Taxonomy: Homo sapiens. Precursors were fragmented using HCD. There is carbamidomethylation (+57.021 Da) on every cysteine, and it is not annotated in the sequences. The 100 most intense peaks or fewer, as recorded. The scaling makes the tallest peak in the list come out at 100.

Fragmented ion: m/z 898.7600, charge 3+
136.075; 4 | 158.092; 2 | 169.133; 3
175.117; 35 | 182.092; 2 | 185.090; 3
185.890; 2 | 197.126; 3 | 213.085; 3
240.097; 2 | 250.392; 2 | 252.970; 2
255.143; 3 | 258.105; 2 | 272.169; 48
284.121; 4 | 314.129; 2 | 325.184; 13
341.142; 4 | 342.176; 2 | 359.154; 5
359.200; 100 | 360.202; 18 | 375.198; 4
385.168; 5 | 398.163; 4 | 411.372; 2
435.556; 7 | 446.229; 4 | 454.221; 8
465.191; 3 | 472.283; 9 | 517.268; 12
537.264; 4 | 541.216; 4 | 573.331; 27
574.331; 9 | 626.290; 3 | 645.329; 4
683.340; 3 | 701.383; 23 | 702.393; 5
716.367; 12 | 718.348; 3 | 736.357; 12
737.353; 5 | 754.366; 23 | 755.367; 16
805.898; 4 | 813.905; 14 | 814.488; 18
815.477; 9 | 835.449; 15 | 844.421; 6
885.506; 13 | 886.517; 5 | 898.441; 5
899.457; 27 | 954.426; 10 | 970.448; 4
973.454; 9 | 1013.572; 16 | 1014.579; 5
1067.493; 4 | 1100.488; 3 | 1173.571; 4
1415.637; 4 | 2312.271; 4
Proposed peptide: PVQETQAPESPGENSEQALQTLSPR picked at isotope +1
Confidence: 0.90
Could also be: nothing close
Molecular formula: C112H181N33O44; Share of listed intensity explained: 69%; Bonds covered: 13 of 24; Source protein: Mitochondrial antiviral-signaling protein (MAVS, Q7Z434); Protein's organism: Homo sapiens; Observed mass: 2693.258 Da (M+1 peak); Order taken from the database: P1-V2, T5-A7, P8-S10, P11-E16, A18-L19
Peak identities:
- y1, 175.117
- y2, 272.169
- y3, 359.200
- y4, 472.283
- y5, 573.331
- y6, 701.383
- y8, 885.506
- y9, 1013.572
- y15^2, 813.905
- b2, 197.126
- b3, 325.184
- b4, 454.221
- b7, 754.366
- b10, 1067.493
- y1-17, 158.092
- y2-17, 255.143
- y3-17, 342.176
- b5-18, 537.264
- b7-18, 736.357
- a2, 169.133
- int(SP), 185.090
- int(QE-18), 240.097
- int(QE), 258.105
- int(PGE), 284.121
- int(PES), 314.129
- int(QET-18), 341.142
- int(QET), 359.154
- int(APES), 385.168
- int(PGEN), 398.163
- y3 13C, 360.202
- y5 13C, 574.331
- y6 13C, 702.393
- b7 13C, 755.367
- y8 13C, 886.517
- y9 13C, 1014.579